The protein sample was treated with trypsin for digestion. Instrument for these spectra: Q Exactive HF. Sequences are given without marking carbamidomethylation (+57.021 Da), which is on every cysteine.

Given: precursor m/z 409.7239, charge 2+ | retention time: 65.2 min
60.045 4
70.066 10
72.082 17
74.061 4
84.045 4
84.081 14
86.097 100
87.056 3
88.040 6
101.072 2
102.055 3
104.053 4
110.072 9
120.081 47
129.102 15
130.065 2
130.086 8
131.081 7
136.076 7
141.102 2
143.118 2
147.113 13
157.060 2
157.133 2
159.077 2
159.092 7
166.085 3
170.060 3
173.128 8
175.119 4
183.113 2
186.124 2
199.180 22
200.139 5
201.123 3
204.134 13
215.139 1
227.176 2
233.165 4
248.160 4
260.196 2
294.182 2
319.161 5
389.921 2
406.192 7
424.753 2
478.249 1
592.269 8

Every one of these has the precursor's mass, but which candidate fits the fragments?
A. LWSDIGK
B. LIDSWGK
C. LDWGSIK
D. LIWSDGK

LIWSDGK, option D. Match counts for b and y ions: 2 for A, 4 for B, 2 for C and 6 for D.

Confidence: confident
Identified fragments: 147.113 = y1, 204.134 = y2, 319.161 = y3, 406.192 = y4, 592.269 = y5, 227.176 = b2, 129.102 = y1-H2O, 130.086 = y1-NH3, 186.124 = y2-H2O, 199.180 = a2, 60.045 = imm(S), 84.081 = imm(K-NH3), 86.097 = imm(L/I), 88.040 = imm(D), 159.092 = imm(W)